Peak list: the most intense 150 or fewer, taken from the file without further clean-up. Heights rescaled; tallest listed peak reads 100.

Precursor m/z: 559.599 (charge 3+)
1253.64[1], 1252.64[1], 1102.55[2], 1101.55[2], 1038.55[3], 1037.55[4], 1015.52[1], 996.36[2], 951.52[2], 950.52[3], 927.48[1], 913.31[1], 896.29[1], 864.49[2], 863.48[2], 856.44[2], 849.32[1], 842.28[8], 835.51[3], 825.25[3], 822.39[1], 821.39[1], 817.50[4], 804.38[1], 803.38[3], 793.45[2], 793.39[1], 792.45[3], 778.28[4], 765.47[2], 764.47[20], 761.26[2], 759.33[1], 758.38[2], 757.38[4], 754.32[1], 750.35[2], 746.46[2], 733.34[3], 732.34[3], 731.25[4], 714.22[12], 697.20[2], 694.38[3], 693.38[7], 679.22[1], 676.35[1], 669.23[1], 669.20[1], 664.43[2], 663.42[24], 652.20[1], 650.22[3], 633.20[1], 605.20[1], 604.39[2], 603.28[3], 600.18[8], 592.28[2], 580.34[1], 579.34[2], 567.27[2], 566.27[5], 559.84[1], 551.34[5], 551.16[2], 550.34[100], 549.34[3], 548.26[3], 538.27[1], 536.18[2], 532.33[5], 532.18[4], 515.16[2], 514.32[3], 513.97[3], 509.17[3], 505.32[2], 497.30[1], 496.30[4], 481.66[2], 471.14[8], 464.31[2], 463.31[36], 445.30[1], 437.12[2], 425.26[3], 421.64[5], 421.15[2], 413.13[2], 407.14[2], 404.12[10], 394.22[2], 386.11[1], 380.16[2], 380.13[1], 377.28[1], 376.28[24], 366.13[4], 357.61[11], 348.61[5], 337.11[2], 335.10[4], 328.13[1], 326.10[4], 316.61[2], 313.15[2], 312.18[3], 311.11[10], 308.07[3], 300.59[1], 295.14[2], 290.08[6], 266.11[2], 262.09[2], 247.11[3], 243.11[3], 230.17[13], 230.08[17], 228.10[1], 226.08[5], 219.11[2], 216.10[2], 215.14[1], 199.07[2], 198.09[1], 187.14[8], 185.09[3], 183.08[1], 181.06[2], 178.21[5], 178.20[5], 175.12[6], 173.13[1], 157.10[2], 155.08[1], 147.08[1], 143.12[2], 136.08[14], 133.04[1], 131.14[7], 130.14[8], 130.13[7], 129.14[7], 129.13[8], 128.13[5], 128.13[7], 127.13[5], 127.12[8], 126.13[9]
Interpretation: YM(ox)C(cam)ENQATISSK(tmt) (confidence 99%)
Explained intensity: 64%
Cleavages seen: 10 of 11
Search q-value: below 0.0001
Protein match: Albumin (Alb, P07724)
Residues: 287-298
Measured neutral mass: 1675.775 Da
Stretches of unproven order: Y1-M2
Assignments:
reporter 126.13
reporter 127.12
reporter 127.13
reporter 128.13
reporter 128.13
reporter 129.13
reporter 129.14
reporter 130.13
reporter 130.14
reporter 131.14
imm(C(cam)) 133.04
imm(Y) 136.08
int TI-CO 187.14
int TI 215.14
cleaved tag 230.17
int NQ 243.11
b2-CH4SO 247.11
int C(cam)E-CO 262.09
int C(cam)E 290.08
int M(ox)C(cam) 308.07
b2 311.11
y1 376.28
y1 iso1 377.28
int C(cam)EN-H2O 386.11
int C(cam)EN 404.12
b3-CH4SO 407.14
int M(ox)C(cam)E 437.12
y2-H2O 445.30
y2 463.31
y2 iso1 464.31
b3 471.14
int C(cam)ENQ 532.18
y3-H2O 532.33
b4-CH4SO 536.18
y3 550.34
int M(ox)C(cam)EN 551.16
y3 iso1 551.34
b4 600.18
b5-CH4SO 650.22
y4 663.42
y4 iso1 664.43
b5-NH3 697.20
b5 714.22
y5-H2O 746.46
y5 764.47
y5 iso1 765.47
b6-CH4SO 778.28
y6-H2O 817.50
b6-NH3 825.25
y6 835.51
b6 842.28
b7-CH4SO 849.32
b7-NH3 896.29
b7 913.31
b8-H2O 996.36

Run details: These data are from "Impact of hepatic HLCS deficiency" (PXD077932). In terms of species, the sample is from Mus musculus. Sample details: run type: fraction series; material: liver; genotype: Hlcs floxed; time: 24 h fasted; tmt mix: eGFP-injected control and iCre-injected Hlcs liver knockout; fraction: 3. The enzyme used for digestion was trypsin. Instrument used: Orbitrap Fusion Lumos. Fragmentation used: HCD.